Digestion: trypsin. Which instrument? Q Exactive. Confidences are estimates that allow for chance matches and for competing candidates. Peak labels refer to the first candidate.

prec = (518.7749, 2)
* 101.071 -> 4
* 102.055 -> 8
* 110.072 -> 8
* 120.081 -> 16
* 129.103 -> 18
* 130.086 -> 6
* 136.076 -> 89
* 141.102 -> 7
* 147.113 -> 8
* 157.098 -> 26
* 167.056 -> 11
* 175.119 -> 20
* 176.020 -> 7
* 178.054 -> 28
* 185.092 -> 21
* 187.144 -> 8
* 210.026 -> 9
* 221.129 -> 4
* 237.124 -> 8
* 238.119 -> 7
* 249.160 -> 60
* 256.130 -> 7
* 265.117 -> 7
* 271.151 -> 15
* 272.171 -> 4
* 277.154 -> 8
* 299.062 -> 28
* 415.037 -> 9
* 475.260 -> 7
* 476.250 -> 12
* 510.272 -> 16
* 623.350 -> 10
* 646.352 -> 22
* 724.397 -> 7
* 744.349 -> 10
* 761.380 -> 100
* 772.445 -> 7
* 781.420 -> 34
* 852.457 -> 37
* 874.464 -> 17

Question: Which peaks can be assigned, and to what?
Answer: 175.12 (y1), 510.27 (y4), 623.35 (y5), 724.40 (y6), 781.42 (y7), 852.46 (y8), 475.26 (y9²⁺), 185.09 (b2), 256.13 (b3), 238.12 (b3-H2O), 157.10 (a2), 120.08 (immonium F)

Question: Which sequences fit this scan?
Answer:
* SPAGTLTFSR 99%
Probable co-eluting peptide: YLDGLTAER/2 at m/z 519.27, with 277.15 (b2), 476.25 (y4), 646.35 (y6), 761.38 (y7), 874.46 (y8)